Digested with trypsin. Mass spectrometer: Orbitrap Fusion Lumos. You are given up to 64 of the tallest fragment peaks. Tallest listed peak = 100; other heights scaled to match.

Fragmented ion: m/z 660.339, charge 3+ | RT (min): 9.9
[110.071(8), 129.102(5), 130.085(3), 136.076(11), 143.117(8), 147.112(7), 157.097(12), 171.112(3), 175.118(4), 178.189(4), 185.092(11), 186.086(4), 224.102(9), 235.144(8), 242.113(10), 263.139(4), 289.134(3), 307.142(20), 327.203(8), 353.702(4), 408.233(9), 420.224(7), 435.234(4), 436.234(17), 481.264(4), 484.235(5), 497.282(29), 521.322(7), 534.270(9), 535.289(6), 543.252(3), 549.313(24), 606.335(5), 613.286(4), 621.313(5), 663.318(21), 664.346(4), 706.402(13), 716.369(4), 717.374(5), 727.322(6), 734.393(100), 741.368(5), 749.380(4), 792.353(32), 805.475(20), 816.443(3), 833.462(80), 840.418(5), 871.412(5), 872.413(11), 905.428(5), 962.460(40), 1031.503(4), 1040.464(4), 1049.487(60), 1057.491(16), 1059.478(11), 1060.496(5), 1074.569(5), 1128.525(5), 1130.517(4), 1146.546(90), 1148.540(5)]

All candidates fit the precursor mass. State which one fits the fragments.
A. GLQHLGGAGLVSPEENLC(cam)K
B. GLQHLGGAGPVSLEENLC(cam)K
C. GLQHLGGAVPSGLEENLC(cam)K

C, which is GLQHLGGAVPSGLEENLC(cam)K. Matches (b and y ions) = 11 for A, 13 for B and 17 for C.

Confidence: very high, 99%
Peak identities: 147.112 [y1], 307.142 [y2], 420.224 [y3], 534.270 [y4], 663.318 [y5], 792.353 [y6], 905.428 [y7], 962.460 [y8], 1049.487 [y9], 1146.546 [y10], 171.112 [b2], 436.234 [b4], 549.313 [b5], 606.335 [b6], 734.393 [b8], 833.462 [b9], 1074.569 [b12], 129.102 [y1-H2O], 130.085 [y1-NH3], 289.134 [y2-H2O], 1128.525 [y10-H2O], 717.374 [b8-NH3], 816.443 [b9-NH3], 408.233 [b9-H2O(2+)], 143.117 [a2], 521.322 [a5], 706.402 [a8], 157.097 [int PS-CO], 185.092 [int PS], 186.086 [int GGA], 224.102 [int PSG-H2O], 242.113 [int PSG], 484.235 [int PSGLE], 613.286 [int PSGLEE], 110.071 [immonium H]